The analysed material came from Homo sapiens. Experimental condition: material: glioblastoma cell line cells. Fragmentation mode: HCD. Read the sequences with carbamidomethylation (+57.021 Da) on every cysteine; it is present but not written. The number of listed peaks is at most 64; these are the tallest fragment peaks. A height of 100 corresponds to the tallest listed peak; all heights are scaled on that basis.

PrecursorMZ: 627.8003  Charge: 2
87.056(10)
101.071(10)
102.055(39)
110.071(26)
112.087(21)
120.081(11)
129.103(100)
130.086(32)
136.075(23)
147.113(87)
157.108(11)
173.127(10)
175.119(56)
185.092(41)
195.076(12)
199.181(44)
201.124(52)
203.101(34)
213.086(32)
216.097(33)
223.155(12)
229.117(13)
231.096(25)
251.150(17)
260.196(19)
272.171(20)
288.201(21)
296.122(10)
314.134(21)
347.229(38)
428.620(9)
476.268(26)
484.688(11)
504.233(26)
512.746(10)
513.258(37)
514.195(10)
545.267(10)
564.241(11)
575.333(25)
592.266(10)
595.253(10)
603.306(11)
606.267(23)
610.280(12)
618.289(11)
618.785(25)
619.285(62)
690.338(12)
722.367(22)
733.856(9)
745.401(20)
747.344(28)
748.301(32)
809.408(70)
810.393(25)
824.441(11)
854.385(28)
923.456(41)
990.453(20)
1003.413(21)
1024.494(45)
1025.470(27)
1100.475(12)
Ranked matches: {"ETTNSM[Oxidation]VESIK": "99%"}
Chemical formula: C50H87N13O22S | Calculated monoisotopic mass: 1253.5809 Da | Precursor error: +4.1 ppm | Protein match: Oxysterol-binding protein-related protein 9 (OSBPL9, Q96SU4) | Taxon: Homo sapiens | Measured neutral mass: 1253.586 Da | Residues the ladder does not order: E1-T2
Annotation:
87.056(10) imm N
101.071(10) none
102.055(39) a1
110.071(26) none
112.087(21) none
120.081(11) none
129.103(100) y1-H2O
130.086(32) y1-NH3
136.075(23) none
147.113(87) y1
157.108(11) none
173.127(10) internal-SI-CO
175.119(56) none
185.092(41) none
195.076(12) none
199.181(44) none
201.124(52) internal-SI
203.101(34) a2
213.086(32) b2-H2O
216.097(33) internal-TN
223.155(12) none
229.117(13) internal-VE
231.096(25) b2
251.150(17) none
260.196(19) y2
272.171(20) none
288.201(21) none
296.122(10) none
314.134(21) b3-H2O
347.229(38) y3
428.620(9) none
476.268(26) y4
484.688(11) none
504.233(26) y9-NH3^2
512.746(10) y9^2
513.258(37) none
514.195(10) none
545.267(10) none
564.241(11) none
575.333(25) y5
592.266(10) none
595.253(10) none
603.306(11) none
606.267(23) none
610.280(12) none
618.289(11) none
618.785(25) parent-H2O^2
619.285(62) parent-NH3^2
690.338(12) none
722.367(22) y6
733.856(9) none
745.401(20) y7-CH4SO
747.344(28) none
748.301(32) none
809.408(70) y7
810.393(25) none
824.441(11) none
854.385(28) none
923.456(41) y8
990.453(20) none
1003.413(21) none
1024.494(45) y9
1025.470(27) none
1100.475(12) none